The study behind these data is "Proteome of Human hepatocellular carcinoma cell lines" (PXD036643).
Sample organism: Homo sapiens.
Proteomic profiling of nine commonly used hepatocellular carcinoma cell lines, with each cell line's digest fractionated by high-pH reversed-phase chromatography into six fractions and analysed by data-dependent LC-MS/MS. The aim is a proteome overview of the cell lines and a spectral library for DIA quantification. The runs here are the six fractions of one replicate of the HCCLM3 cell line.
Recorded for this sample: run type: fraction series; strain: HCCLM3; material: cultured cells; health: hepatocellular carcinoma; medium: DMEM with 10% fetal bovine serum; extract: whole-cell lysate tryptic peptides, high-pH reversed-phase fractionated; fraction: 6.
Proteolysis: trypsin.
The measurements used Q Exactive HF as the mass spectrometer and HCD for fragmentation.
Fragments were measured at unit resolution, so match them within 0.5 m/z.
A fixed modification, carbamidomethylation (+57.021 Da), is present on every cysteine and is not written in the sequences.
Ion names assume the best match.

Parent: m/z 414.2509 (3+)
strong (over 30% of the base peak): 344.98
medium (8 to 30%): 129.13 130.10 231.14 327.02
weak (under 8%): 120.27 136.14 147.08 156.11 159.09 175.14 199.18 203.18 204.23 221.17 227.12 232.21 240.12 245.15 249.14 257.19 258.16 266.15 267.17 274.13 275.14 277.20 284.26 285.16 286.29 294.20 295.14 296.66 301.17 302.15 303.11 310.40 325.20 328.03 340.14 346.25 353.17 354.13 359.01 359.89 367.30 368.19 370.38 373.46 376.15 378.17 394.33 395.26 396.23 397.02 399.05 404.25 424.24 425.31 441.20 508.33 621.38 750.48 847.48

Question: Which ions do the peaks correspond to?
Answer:
ion	m/z
y(1)	147.08
y(2)	294.20
y(3)	395.26
y(4)	508.33
y(5)	621.38
y(6)	750.48
y(7)	847.48
b(2)	257.19
y(1)-H2O or b(2)++	129.13

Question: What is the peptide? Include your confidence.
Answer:
#1 KKHPELITFK (99%)

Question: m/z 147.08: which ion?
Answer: Identity of m/z 147.08: y(1) - the last residue (K), charge 1+.